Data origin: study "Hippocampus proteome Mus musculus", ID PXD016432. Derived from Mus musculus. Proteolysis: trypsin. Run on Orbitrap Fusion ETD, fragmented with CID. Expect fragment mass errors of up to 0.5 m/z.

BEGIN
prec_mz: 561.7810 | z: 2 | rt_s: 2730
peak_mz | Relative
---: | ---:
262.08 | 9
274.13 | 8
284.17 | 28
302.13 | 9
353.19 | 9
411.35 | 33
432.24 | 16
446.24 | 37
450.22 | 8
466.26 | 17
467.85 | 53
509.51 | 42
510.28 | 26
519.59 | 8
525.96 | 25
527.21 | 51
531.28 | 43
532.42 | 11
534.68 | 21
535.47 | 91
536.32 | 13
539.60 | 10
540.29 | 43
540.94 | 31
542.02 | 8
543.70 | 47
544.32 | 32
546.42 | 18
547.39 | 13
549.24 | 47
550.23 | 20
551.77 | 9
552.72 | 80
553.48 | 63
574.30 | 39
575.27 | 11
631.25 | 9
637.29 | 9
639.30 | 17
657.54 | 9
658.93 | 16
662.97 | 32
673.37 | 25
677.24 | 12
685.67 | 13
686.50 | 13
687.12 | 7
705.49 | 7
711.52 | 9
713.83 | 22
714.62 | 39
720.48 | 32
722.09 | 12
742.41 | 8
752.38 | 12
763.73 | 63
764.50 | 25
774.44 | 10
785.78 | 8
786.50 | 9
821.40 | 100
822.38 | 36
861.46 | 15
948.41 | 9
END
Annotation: y2 +VR 274.13 | y4 +GD 446.24 | y5 +Q 574.30 | y6 +V 673.37 | y7 +T 774.44 | y8 +S 861.46 | b2 +[+43.0058]-FA 262.08 | b4 +ST 450.22 | b5 +V 549.24 | b6 +Q 677.24 | b9 +GDV 948.41 | b4-H2O 432.24 | b5-H2O 531.28 | precursor-H2O++ 552.72 | b5-H2O 13C 532.42 | b5 13C 550.23 | y5 13C 575.27
Candidate: [+43.0058]-FASTVQGDVR, favoured